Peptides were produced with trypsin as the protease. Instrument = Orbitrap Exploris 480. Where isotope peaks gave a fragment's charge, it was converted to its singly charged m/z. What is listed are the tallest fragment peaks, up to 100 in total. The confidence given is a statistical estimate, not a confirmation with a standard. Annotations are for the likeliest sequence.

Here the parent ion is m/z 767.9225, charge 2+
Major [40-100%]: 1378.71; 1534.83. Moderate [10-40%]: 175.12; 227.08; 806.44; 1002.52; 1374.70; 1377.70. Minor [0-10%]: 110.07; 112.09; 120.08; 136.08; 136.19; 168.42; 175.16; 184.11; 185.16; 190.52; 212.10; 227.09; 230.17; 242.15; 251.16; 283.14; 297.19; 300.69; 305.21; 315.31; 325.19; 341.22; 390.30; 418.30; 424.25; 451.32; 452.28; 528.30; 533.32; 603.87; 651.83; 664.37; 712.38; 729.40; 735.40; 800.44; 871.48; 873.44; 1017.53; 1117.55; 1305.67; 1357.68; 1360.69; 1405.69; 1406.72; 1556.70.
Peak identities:
175.12: y1 +R
729.40: y6
800.44: y7 +A
871.48: y8 +A
1002.52: y9 +M
1117.55: y10 +D
418.30: b1 +[+304.2071]-I
533.32: b2 +D
664.37: b3 +M
735.40: b4 +A
806.44: b5 +A
1017.53: b7 +PN
712.38: y6-NH3
390.30: a1
1534.83: precursor
283.14: int(APN)
325.19: int(PNI)
424.25: int(PNIV)
112.09: imm(R-NH3)
305.21: cleaved tag
Possible peptides:
* [+304.2071]-IDMAAPNIVMR (almost certain)
Calculated monoisotopic mass: 1533.8332 Da
Matched intensity: 42%
Bond coverage: 7 of 10